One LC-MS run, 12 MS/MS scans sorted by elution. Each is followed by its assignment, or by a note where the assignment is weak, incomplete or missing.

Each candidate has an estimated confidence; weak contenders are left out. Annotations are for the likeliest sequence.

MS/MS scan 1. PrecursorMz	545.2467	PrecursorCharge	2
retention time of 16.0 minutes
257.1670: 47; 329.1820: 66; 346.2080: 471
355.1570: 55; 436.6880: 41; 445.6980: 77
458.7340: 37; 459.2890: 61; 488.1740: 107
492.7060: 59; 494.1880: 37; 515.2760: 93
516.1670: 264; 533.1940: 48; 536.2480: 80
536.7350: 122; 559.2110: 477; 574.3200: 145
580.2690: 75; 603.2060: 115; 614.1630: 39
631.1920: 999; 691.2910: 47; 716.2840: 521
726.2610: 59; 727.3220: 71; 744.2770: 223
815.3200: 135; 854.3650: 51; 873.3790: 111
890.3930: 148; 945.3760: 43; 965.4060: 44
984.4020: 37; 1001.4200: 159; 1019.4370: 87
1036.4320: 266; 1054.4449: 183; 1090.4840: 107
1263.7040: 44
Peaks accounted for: 346.2080 (y3 +AQK) | 459.2890 (y4 +I) | 574.3200 (y5 +D) | 727.3220 (y6 +E(+23.96)) | 890.3930 (y7 +Y) | 445.6980 (y7++) | 516.1670 (b4) | 631.1920 (b5 +D) | 744.2770 (b6 +I) | 815.3200 (b7 +A) | 329.1820 (y3-NH3) | 355.1570 (y6-H2O++) | 436.6880 (y7-H2O++) | 1001.4200 (y8-NH3) | 614.1630 (b5-NH3) | 726.2610 (b6-H2O) | 488.1740 (a4) | 716.2840 (a6) | 536.2480 (prec-H2O++) | 536.7350 (prec-NH3++)
Hits:
* AQYEDIAQK + an aluminium ion in place of three protons (+23.958 Da) (site open) (90%)

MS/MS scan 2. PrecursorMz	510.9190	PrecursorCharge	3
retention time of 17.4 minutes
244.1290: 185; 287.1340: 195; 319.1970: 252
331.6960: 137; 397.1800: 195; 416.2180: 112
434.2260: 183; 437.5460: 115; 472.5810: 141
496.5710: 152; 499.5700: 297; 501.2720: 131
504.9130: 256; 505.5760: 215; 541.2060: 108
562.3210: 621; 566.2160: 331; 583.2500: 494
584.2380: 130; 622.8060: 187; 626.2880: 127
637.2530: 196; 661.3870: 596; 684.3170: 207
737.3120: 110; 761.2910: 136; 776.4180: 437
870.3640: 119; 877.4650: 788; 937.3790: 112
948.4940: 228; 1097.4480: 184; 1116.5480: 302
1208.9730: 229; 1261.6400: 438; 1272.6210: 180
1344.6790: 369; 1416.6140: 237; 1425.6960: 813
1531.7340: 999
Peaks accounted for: 319.1970 (y3 +ATK) | 434.2260 (y4 +D) | 562.3210 (y5 +K) | 661.3870 (y6 +V) | 776.4180 (y7 +D) | 877.4650 (y8 +T) | 948.4940 (y9 +A) | 1261.6400 (y12 +QNA) | 1344.6790 (y13 +T(-18.01)) | 583.2500 (b6) | 870.3640 (b9 +ATD) | 416.2180 (y4-H2O) | 501.2720 (y10-H2O++) | 1116.5480 (y11-NH3) | 622.8060 (y12-NH3++) | 566.2160 (b6-NH3) | 637.2530 (b7-NH3) | 504.9130 (prec-H2O+++) | 244.1290 (KD internal)
Hits:
* DAT(-18.01)QNAATDVKDATK (50%)
* D(-18.01)ATQNAATDVKDATK (35%)
Too few site-determining ions to place the modification firmly.

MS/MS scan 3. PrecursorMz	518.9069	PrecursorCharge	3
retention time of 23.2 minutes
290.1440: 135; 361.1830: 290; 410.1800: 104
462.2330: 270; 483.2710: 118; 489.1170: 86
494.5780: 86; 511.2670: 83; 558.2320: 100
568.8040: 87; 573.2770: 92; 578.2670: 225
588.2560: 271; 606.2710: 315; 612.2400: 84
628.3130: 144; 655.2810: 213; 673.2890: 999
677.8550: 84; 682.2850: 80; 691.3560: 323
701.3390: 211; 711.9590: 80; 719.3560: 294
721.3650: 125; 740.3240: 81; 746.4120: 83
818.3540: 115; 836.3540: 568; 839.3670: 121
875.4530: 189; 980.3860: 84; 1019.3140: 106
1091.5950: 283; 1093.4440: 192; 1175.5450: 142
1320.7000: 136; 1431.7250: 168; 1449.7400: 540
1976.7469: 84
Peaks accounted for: 361.1830 (y3 +GER) | 462.2330 (y4 +T) | 673.2890 (y7 +D(-18.01)GG) | 836.3540 (y8 +Y) | 606.2710 (b5) | 719.3560 (b6 +L) | 655.2810 (y7-H2O) | 818.3540 (y8-H2O) | 588.2560 (b5-H2O) | 701.3390 (b6-H2O) | 691.3560 (a6)
Hits:
* FGHTYLYD(-18.01)GGTGER (35%)

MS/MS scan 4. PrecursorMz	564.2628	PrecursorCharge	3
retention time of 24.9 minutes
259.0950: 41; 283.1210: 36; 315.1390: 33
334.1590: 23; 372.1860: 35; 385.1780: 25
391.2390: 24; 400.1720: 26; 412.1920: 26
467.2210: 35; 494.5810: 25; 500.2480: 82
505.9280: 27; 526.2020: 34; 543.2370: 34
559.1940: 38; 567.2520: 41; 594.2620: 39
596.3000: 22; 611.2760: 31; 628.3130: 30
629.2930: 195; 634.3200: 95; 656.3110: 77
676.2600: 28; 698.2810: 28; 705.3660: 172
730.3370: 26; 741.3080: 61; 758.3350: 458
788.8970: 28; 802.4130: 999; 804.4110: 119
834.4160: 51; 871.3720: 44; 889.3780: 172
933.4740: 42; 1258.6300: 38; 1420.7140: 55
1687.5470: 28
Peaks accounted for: 391.2390 (y3 +MLK) | 634.3200 (y5 +NE) | 705.3660 (y6 +A) | 802.4130 (y7 +P) | 372.1860 (b4) | 500.2480 (b5 +Q) | 629.2930 (b6 +E) | 758.3350 (b7 +E) | 889.3780 (b8 +M) | 611.2760 (b6-H2O) | 741.3080 (b7-NH3) | 871.3720 (b8-H2O) | 730.3370 (a7) | 259.0950 (EE internal) | 656.3110 (PANEML internal)
Hits:
* KAN(+0.98)GQEEMPANEMLK (95%)

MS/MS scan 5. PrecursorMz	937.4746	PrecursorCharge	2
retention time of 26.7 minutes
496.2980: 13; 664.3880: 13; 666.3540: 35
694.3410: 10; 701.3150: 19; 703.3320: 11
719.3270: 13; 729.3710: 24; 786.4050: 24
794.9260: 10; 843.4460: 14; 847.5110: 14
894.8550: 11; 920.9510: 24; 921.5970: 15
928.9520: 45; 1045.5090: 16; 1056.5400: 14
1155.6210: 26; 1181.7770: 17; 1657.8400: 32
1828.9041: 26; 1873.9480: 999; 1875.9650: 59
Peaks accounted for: 666.3540 (y5) | 1056.5400 (y8 +NIY) | 1155.6210 (y9 +V) | 1657.8400 (y14) | 719.3270 (b7) | 1045.5090 (b10 +VNI) | 701.3150 (b7-H2O) | 928.9520 (prec-NH3++)
Hits:
* SESTTNVVNIYGNYK(+57.02)K (35%)

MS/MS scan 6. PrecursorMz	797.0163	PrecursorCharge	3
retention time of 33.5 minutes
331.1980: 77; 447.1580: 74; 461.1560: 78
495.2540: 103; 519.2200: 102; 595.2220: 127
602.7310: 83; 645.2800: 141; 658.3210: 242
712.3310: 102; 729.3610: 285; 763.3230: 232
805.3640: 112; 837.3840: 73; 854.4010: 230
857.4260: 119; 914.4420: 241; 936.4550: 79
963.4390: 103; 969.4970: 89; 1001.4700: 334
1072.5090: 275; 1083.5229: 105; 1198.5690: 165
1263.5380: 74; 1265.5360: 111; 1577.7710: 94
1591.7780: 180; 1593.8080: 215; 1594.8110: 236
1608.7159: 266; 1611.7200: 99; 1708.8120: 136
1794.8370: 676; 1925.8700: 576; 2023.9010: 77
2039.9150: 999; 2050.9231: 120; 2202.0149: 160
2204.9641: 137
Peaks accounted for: 495.2540 (y4) | 658.3210 (y5 +Y) | 729.3610 (y6 +A) | 857.4260 (y7 +Q) | 914.4420 (y8 +G) | 1001.4700 (y9 +S) | 1072.5090 (y10 +A) | 712.3310 (y13++ +SE(+21.98)L) | 1608.7159 (y15 +GQ) | 854.4010 (y16++ +V) | 1794.8370 (y17 +S) | 1925.8700 (y18 +M) | 963.4390 (y18++) | 2039.9150 (y19 +N) | 595.2220 (b5) | 447.1580 (b4-NH3) | 763.3230 (b7-H2O)
Hits:
* ADYNMSVGQSELASGQAYYNAK, carrying a sodium ion in place of a proton (+21.982 Da) at an undetermined site (90%)

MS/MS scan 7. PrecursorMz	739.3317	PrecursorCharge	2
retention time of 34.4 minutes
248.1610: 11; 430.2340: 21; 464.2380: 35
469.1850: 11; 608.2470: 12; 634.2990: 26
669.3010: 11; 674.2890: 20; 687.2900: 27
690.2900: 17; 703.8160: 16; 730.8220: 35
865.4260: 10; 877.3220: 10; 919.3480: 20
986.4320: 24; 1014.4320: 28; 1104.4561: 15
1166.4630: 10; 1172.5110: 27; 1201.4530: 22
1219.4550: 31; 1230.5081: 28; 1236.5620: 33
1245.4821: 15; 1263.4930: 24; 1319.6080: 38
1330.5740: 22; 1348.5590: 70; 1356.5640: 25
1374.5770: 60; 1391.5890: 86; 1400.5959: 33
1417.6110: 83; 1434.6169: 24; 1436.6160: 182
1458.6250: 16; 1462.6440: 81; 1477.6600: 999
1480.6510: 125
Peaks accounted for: 248.1610 (y2 +TK) | 464.2380 (y4 +SE) | 986.4320 (y9) | 1172.5110 (y10 +W) | 1319.6080 (y11 +F) | 703.8160 (y12++ +S) | 1014.4320 (b9) | 1230.5081 (b11 +SE) | 690.2900 (b6-NH3) | 730.8220 (prec-NH3++) | 1477.6600 (prec)
Hits:
* ASFWTNGIDSETK plus a sodium ion in place of a proton (+21.982 Da), site not determined (40%)

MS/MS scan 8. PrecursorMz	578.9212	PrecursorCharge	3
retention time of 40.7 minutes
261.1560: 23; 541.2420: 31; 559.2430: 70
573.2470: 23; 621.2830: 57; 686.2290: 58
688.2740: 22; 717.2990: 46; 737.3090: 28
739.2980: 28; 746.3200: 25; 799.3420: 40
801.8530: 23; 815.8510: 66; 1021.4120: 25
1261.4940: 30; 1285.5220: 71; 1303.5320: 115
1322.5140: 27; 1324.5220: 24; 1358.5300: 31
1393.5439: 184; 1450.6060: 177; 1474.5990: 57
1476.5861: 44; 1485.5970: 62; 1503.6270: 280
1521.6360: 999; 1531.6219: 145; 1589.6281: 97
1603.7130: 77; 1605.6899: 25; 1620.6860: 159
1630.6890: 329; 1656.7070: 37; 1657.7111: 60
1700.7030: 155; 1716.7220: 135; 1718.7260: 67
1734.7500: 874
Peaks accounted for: 261.1560 (y2 +NK) | 621.2830 (y6) | 1303.5320 (y12) | 1450.6060 (y13 +F) | 1521.6360 (y14 +A) | 1474.5990 (b14) | 1285.5220 (y12-H2O) | 1503.6270 (y14-H2O) | 801.8530 (y15-H2O++) | 573.2470 (prec-NH3+++) | 1734.7500 (prec)
Hits:
* NVAFTDILSDGSSENK plus a calcium ion in place of two protons (+37.947 Da), site not determined (40%)

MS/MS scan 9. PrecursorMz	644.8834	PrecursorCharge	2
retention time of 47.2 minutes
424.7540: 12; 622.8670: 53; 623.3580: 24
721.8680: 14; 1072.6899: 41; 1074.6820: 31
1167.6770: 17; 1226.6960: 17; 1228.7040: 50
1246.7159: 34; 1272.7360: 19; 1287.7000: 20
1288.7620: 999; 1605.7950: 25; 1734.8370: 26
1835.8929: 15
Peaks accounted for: none
Hits: not identified

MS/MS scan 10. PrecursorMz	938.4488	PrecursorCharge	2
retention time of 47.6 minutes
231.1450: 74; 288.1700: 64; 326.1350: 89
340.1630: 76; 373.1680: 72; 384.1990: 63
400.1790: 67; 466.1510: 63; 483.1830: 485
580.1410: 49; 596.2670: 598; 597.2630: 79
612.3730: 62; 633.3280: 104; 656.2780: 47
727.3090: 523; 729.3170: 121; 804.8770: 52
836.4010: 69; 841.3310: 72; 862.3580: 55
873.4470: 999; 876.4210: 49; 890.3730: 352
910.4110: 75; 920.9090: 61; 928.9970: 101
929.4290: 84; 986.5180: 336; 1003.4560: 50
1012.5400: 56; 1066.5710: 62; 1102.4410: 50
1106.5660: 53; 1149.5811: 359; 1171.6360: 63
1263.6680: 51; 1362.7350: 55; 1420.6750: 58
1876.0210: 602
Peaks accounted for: 873.4470 (y8) | 986.5180 (y9 +I) | 1149.5811 (y10 +Y) | 483.1830 (b5) | 596.2670 (b6 +L) | 727.3090 (b7 +M) | 890.3730 (b8 +Y) | 1003.4560 (b9 +I) | 466.1510 (b5-NH3)
Hits:
* VN(-17.03)GNDLMYIPNSASEIR (20%)
* VNGN(-17.03)DLMYIPNSASEIR (15%)
Too few site-determining ions to place the modification firmly.

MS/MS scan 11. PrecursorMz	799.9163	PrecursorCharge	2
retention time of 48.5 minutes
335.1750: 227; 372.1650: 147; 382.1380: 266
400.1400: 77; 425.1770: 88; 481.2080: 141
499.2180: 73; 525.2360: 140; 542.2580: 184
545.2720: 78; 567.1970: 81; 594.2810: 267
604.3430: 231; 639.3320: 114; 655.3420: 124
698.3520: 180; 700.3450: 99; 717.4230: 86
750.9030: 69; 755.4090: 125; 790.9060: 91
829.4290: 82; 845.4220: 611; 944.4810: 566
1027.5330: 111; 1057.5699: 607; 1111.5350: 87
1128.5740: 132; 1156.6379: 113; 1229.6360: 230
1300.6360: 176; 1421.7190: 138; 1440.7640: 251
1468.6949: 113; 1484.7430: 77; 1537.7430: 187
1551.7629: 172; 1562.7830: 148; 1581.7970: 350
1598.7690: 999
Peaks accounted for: 335.1750 (y3 +GMK) | 698.3520 (y6 +SYI) | 845.4220 (y7 +F) | 944.4810 (y8 +V) | 1057.5699 (y9 +L) | 1156.6379 (y10 +V) | 1440.7640 (y13 +S(-18.01)SQ) | 542.2580 (b6) | 655.3420 (b7 +L) | 425.1770 (b5-H2O) | 525.2360 (b6-NH3) | 790.9060 (prec-H2O++)
Hits:
* ASS(-18.01)SQVLVFSYIGMK (40%)
* ASSS(-18.01)QVLVFSYIGMK (35%)
* AS(-18.01)SSQVLVFSYIGMK (10%)
Too few site-determining ions to place the modification firmly.

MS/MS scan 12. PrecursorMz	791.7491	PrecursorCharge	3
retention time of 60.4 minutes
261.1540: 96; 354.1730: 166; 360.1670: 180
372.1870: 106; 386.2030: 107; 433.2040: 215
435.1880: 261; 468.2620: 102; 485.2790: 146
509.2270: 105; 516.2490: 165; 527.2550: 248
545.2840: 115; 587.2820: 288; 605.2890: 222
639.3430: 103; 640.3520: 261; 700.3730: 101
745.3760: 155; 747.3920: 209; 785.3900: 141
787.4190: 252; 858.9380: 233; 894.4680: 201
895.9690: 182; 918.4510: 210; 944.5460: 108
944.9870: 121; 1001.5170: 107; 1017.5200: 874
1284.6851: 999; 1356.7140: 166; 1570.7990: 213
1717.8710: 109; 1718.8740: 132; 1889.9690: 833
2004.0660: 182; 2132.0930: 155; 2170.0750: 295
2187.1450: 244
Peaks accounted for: 527.2550 (y4) | 640.3520 (y5 +L) | 787.4190 (y6 +F) | 918.4510 (y7 +M) | 1017.5200 (y8 +V) | 1284.6851 (y11 +PAV) | 858.9380 (y15++) | 894.4680 (y16++ +A) | 944.9870 (y17++ +T) | 1001.5170 (y18++ +I) | 2187.1450 (y20 +GQ) | 372.1870 (b4) | 485.2790 (b5 +I) | 1356.7140 (b14) | 2170.0750 (y20-NH3) | 354.1730 (b4-H2O) | 639.3430 (b7-H2O) | 435.1880 (TAFD internal)
Hits:
* SVGQITAFDVAPAVVMFLGEH(+57.02)K (60%)
* SVGQITAFDVAPAVVMFLGE(+57.02)HK (5%)
* SVGQITAFDVAPAVVMFLGEHK(+57.02) (5%)
Too few site-determining ions to place the modification firmly.

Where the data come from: The biological source of the sample is Flavobacterium johnsoniae. The sample was digested using trypsin. Instrument: timsTOF Pro.